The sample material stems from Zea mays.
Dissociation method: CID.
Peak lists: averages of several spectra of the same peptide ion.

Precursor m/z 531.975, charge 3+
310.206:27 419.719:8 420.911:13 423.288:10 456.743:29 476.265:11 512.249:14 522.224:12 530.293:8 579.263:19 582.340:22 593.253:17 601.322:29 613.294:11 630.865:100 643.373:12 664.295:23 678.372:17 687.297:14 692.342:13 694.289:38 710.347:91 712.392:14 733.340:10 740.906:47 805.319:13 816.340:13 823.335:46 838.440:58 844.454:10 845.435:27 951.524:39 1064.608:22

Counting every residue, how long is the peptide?
It has 16 residues.

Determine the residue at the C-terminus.
Lysine, i.e. K.

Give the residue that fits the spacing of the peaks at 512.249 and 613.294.
Observed 101.045, residue mass 101.048, matched to threonine (T).

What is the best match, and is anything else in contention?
{"IGYPVLIKPTHGGGGK": "99%"}

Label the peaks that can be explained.
internal PVL = 310.21 | y13^3 = 420.91 | internal PVLI = 423.29 | y10^2 = 476.27 | y6 = 512.25 | b5 = 530.29 | y12^2 = 582.34 | y7 = 613.29 | y13^2 = 630.87 | b6 = 643.37 | y8-18 = 692.34 | y8 = 710.35 | y14^2 = 712.39 | y15^2 = 740.91 | y9 = 838.44 | y10 = 951.52 | y11 = 1064.61